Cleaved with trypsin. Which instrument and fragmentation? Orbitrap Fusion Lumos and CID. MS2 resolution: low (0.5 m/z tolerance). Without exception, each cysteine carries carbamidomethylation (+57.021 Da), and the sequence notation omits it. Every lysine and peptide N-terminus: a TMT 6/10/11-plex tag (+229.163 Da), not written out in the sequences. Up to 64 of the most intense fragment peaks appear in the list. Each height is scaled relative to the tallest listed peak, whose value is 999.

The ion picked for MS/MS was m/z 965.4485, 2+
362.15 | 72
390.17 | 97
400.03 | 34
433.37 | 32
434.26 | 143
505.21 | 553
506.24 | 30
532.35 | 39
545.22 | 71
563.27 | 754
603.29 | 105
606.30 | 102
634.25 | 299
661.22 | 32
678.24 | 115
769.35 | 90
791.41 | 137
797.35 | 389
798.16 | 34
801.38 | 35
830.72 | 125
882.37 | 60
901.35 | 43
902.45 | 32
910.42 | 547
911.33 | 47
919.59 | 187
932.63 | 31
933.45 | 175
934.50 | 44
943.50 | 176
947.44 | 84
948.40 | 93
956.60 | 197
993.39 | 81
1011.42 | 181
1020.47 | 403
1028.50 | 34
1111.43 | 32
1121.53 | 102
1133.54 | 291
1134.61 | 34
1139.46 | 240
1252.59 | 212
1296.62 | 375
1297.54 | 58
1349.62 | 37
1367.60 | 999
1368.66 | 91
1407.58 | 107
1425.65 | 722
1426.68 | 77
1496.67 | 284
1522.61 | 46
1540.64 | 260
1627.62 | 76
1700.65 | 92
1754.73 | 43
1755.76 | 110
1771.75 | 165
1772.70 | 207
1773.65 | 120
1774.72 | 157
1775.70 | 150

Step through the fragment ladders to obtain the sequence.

The precursor is at m/z 965.4485, its charge is 2+, and its neutral mass is 1928.882 Da.

y series, reading in from the C-terminus, initial value water plus a proton (19.018):
y(n) 434.26: +415.24 = unidentified residues
y(n) 563.27: +129.01 = E
y(n) 678.24: +114.97 = D
y(n) 791.41: +113.17 = L/I
y(n) 919.59: +128.18 = Q
y(n) 1020.47: +100.88 = T
y(n) 1133.54: +113.07 = L/I
y(n) 1296.62: +163.08 = Y
y(n) 1425.65: +129.03 = E
y(n) 1540.64: +114.99 = D
Last y -> MH+ (whole peptide): 389.25 = C(+57.02) with the terminal +229.16

From a start of one proton (1.007), the b ions read from the N-terminal end:
b1 390.17: +389.16 = C(+57.02) with the terminal +229.16
b2 505.21: +115.04 = D
b3 634.25: +129.04 = E
b4 797.35: +163.10 = Y
b5 910.42: +113.07 = L/I
b6 1011.42: +101.00 = T
b7 1139.46: +128.04 = Q
b8 1252.59: +113.13 = L/I
b9 1367.60: +115.01 = D
b10 1496.67: +129.07 = E
b11 1627.62: +130.95 = M
b12 1755.76: +128.14 = Q
The gap from the last b ion to the whole peptide (MH+, less water) is 156.12, which corresponds to R

Spectrum assigned to CDEYITQLDEMQR (calc. 1928.881 Da). The steps do not tell L from I, so the letters chosen there are not shown by the ladders.

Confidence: near certain, 99%
Ion assignments: 362.15 is a(1), 390.17 is b(1), 434.26 is y(3), 505.21 is b(2), 506.24 is b(2) M+1, 545.22 is y(4)-H2O, 563.27 is y(4), 606.30 is a(3), 634.25 is b(3), 661.22 is y(5)-NH3, 678.24 is y(5), 769.35 is a(4), 791.41 is y(6), 797.35 is b(4), 798.16 is b(4) M+1, 882.37 is a(5), 901.35 is y(7)-H2O, 910.42 is b(5), 911.33 is b(5) M+1, 919.59 is y(7), 956.60 is p-H2O^2, 993.39 is b(6)-H2O, 1011.42 is b(6), 1020.47 is y(8), 1111.43 is a(7), 1121.53 is b(7)-H2O, 1133.54 is y(9), 1134.61 is y(9) M+1, 1139.46 is b(7), 1252.59 is b(8), 1296.62 is y(10), 1297.54 is y(10) M+1, 1349.62 is b(9)-H2O, 1367.60 is b(9), 1368.66 is b(9) M+1, 1407.58 is y(11)-H2O, 1425.65 is y(11), 1426.68 is y(11) M+1, 1496.67 is b(10), 1522.61 is y(12)-H2O, 1540.64 is y(12), 1627.62 is b(11), 1755.76 is b(12)